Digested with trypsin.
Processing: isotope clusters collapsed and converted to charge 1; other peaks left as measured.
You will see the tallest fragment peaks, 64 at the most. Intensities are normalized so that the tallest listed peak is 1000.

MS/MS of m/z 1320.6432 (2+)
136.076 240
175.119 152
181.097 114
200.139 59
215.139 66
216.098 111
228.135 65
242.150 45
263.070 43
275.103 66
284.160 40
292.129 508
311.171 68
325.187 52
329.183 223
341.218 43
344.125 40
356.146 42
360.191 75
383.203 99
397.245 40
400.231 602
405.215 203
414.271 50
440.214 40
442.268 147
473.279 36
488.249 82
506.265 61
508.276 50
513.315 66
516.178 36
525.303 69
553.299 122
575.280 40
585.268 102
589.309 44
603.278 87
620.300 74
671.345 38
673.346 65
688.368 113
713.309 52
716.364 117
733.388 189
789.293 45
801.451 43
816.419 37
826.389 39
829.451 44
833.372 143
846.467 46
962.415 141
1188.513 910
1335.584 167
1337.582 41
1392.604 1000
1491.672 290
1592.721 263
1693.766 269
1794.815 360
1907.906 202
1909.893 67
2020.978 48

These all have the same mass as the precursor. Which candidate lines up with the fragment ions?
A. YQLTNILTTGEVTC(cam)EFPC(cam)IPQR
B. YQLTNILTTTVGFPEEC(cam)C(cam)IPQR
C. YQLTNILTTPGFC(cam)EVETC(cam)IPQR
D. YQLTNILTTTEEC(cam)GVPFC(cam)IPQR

B, sequence YQLTNILTTTVGFPEEC(cam)C(cam)IPQR.

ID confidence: near certain
Marked peaks:
m/z 1392.604: y11
m/z 1188.513: y9
m/z 400.231: y3
m/z 292.129: b2
m/z 1794.815: y15
m/z 1491.672: y12
m/z 1693.766: y14
m/z 1592.721: y13
m/z 136.076: immonium Y
m/z 329.183: internal-LTN
m/z 405.215: b3
m/z 1907.906: y16
m/z 733.388: b6
m/z 1335.584: y10
m/z 175.119: y1
m/z 442.268: internal-LTNI
m/z 833.372: y6
m/z 962.415: y7
m/z 716.364: b6-NH3
m/z 216.098: internal-TN
m/z 383.203: y3-NH3
m/z 603.278: b5-NH3
m/z 488.249: b4-H2O
m/z 620.300: b5
m/z 311.171: internal-LTN-H2O
m/z 275.103: b2-NH3
m/z 215.139: internal-LT
m/z 513.315: y4
m/z 673.346: y5
m/z 228.135: internal-NI
m/z 506.265: b4
m/z 200.139: internal-NI-CO
m/z 2020.978: y17
m/z 846.467: b7
m/z 242.150: internal-QL
m/z 789.293: internal-PEEC(cam)C(cam)I
m/z 829.451: b7-NH3
m/z 341.218: internal-NIL
m/z 356.146: internal-PEE
m/z 516.178: internal-PEEC(cam)